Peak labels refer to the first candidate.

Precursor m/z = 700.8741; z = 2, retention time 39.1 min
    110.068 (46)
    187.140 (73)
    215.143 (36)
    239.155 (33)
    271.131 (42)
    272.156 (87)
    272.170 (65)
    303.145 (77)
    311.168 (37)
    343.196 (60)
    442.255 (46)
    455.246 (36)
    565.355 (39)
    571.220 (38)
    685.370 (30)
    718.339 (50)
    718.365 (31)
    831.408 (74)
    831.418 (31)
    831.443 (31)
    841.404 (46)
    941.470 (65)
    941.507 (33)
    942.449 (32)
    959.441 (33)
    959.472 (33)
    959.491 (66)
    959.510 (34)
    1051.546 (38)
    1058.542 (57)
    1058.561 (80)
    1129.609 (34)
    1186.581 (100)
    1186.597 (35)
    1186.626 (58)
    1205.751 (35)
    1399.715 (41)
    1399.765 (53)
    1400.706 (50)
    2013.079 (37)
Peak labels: 303.145: y2; 718.339: y6; 831.418: y7; 959.472: y8; 1058.542: y9; 1186.597: y11; 215.143: b2; 272.156: b3; 343.196: b4; 455.246: y4-18; 942.449: y8-17; 187.140: a2
Proposed peptide: TLGAVQIMNGLFH
Reliability: almost certain
Close rivals: none
PTMs: none
Molecular formula: C63H101N17O17S
Calculated monoisotopic mass: 1399.7282 Da
Matched intensity: 32%
Bonds covered: 7 of 12
From protein: B-lymphocyte antigen CD20 (MS4A1, P11836)
Measured neutral mass: 1399.734 Da

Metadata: organism=Homo sapiens. The analysis was done without digesting the sample with a protease. MS instrument: TripleTOF 5600.